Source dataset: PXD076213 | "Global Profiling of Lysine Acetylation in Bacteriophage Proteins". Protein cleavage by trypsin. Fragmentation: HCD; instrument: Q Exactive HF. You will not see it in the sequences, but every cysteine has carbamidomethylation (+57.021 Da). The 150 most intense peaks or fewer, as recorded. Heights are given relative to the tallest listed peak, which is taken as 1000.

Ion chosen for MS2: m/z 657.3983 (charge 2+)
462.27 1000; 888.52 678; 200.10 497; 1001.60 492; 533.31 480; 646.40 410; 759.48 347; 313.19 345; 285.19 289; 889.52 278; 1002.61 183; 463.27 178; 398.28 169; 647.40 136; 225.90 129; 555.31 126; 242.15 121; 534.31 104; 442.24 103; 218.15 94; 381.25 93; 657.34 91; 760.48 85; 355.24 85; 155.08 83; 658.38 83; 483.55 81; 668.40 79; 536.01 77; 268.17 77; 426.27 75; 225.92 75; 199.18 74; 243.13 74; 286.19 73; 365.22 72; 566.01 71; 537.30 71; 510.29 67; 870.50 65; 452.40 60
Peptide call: AGALLEILAPFAK
Confidence in the match: near certain, 99%
Alternative assignments: none found
Modifications: none; Molecular formula: C63H104N14O16; Theoretical neutral mass: 1312.7755 Da; Precursor error: +5.0 ppm; Explained intensity: 85%; Bond coverage: 9 of 12; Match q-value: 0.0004; Precursor neutral mass: 1312.782 Da; Order not shown by the fragments: A1-A3, A12-K13
Explained peaks:
218.15,y2
365.22,y3
462.27,y4
533.31,y5
646.40,y6
759.48,y7
888.52,y8
1001.60,y9
200.10,b3
313.19,b4
426.27,b5
555.31,b6
668.40,b7
870.50,y8-H2O
537.30,b6-H2O
285.19,a4
398.28,a5
242.15,internal-GAL
243.13,internal-LE
355.24,internal-GALL
286.19,a4 isotope
463.27,y4 isotope
534.31,y5 isotope
647.40,y6 isotope
760.48,y7 isotope
889.52,y8 isotope
1002.61,y9 isotope